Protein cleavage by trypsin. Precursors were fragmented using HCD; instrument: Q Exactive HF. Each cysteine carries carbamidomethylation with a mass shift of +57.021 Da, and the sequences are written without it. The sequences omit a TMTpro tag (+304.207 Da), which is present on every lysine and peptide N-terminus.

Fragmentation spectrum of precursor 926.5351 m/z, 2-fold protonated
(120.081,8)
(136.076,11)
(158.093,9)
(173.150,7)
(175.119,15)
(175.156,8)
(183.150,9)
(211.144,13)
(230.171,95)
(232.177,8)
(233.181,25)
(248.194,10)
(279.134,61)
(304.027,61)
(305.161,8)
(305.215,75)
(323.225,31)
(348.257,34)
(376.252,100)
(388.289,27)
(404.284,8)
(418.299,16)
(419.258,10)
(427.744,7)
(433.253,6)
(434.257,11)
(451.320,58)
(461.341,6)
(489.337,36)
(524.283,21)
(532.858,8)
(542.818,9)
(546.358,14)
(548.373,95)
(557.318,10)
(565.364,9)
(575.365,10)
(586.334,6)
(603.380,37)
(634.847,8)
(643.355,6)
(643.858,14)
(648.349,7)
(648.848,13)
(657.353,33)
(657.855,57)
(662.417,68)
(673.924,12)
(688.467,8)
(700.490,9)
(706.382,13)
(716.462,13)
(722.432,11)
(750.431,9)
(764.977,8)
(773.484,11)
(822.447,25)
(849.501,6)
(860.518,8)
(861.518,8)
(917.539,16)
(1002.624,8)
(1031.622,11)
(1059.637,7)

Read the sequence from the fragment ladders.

The precursor m/z of 926.5351 at charge 2+ translates to a neutral mass of 1851.056 Da.

Starting from water plus a proton (19.018), the y series reads from the C-terminus:
y1 451.320: +432.302 = K(+304.21)
y2 565.364: +114.044 = N
y3 662.417: +97.053 = P
y4 822.447: +160.030 = C(+57.02)
Last y -> MH+ (whole peptide): 1029.62 = an open gap

b ions, from the N-terminus, starting at a proton (1.007):
b1 376.252: +375.245 = A with the terminal +304.21
b2 489.337: +113.085 = L/I
b3 546.358: +57.021 = G
b4 603.380: +57.022 = G
b5 716.462: +113.082 = L/I
b6 773.484: +57.022 = G
b7 860.518: +87.034 = S
b8 917.539: +57.021 = G

The complement of y 822.447 lies 113.08 from b 917.539: L/I

Match: ALGGLGSGICPNK, calculated mass 1851.053 Da. The ladders do not distinguish L from I.

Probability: 0.99
Explained peaks:
| m/z | ion |
|---|---|
| 376.252 | b_1 |
| 305.215 | intact tag |
| 662.417 | y_3 |
| 451.320 | y_1 |
| 603.380 | b_4 |
| 489.337 | b_2 |
| 348.257 | a_1 |
| 822.447 | y_4 |
| 917.539 | b_8 |
| 546.358 | b_3 |
| 716.462 | b_5 |
| 773.484 | b_6 |
| 565.364 | y_2 |
| 861.518 | b_7 isotope |
| 688.467 | a_5 |
| 860.518 | b_7 |
| 461.341 | a_2 |